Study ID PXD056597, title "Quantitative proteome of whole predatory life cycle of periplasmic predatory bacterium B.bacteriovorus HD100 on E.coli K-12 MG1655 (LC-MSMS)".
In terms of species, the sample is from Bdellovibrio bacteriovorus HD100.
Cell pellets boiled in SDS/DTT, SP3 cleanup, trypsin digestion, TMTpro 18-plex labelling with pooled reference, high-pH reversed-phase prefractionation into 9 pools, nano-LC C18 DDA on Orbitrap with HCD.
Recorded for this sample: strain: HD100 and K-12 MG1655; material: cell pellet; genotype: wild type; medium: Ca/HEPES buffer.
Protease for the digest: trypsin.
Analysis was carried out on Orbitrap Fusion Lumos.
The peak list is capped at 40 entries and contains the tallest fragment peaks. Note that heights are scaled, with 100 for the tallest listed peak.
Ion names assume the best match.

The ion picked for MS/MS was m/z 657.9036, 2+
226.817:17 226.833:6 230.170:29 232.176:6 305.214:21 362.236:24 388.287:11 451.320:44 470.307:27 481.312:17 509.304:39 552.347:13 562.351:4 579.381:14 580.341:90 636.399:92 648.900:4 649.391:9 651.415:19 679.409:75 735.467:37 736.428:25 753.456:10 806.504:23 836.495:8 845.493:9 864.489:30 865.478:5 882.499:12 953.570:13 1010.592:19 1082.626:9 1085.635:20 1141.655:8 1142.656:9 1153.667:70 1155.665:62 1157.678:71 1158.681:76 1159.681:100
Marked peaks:
- 451.320: y1
- 579.381: y2
- 636.399: y3
- 735.467: y4
- 806.504: y5
- 953.570: y6
- 362.236: b1
- 509.304: b2
- 580.341: b3
- 679.409: b4
- 736.428: b5
- 864.489: b6
- 562.351: y2-NH3
- 481.312: a2
- 552.347: a3
- 651.415: a4
- 836.495: a6
- 648.900: precursor-H2O^2+
- 649.391: precursor-NH3^2+
- 305.214: whole tag
Best candidate: [+304.2071]-GFAVGQK[+304.2071] - 99%
Matched intensity: 51%
From protein: Isovaleryl-CoA dehydrogenase (Bd1201, Q6MNP2)
Organism: Bdellovibrio bacteriovorus
Neutral mass: 1313.793 Da
Stretches of unproven order: none